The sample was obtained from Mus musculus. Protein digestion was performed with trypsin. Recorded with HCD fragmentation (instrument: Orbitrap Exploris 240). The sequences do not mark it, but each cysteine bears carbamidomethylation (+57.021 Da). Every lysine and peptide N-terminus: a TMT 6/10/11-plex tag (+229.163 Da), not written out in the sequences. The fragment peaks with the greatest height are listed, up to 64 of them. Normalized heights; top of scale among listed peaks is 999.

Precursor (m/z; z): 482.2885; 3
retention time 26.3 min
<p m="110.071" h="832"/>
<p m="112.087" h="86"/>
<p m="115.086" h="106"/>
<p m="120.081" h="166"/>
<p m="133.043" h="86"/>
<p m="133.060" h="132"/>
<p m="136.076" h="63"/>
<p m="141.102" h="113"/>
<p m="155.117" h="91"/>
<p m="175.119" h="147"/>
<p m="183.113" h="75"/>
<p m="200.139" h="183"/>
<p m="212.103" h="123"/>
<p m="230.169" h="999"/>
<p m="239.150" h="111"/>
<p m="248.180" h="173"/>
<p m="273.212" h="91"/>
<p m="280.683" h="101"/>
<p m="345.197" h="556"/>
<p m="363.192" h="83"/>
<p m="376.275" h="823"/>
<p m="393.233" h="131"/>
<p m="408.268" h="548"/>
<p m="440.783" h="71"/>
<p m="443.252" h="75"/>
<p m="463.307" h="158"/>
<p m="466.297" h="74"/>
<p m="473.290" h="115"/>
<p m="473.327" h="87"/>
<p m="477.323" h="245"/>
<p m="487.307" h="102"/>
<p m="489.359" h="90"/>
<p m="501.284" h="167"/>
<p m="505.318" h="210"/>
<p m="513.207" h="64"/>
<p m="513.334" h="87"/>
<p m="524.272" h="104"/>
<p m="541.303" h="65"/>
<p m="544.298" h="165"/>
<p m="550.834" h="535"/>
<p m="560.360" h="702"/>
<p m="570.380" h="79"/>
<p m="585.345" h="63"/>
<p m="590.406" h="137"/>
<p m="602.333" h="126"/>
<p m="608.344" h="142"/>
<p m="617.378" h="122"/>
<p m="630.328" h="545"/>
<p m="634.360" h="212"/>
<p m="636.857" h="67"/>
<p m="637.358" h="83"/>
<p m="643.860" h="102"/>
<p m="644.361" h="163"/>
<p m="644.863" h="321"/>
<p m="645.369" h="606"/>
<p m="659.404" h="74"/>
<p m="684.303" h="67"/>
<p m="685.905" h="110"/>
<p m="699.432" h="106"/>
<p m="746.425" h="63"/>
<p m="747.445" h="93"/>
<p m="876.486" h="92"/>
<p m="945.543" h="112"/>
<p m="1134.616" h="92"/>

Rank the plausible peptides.
* N[+0.9840]GVEVRPSK: 0.99

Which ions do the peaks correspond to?
376.28 = y1; 463.31 = y2; 560.36 = y3; 280.68 = y3++; 408.27 = y5++; 550.83 = y8++; 345.20 = b1; 501.28 = b3; 630.33 = b4; 443.25 = b6++; 699.43 = y4-NH3; 473.29 = a3; 602.33 = a4; 112.09 = R-NH3 immonium; 230.17 = intact tag

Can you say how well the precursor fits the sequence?
The deviation from the calculated m/z of 482.2890 is -1.0 ppm.

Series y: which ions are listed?
y1, y2, y3, y5 and y8.

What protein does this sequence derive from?
Myosin-binding protein C, fast-type (Mybpc2, Q5XKE0), residues 469 to 477.

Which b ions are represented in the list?
b1, b3, b4 and b6.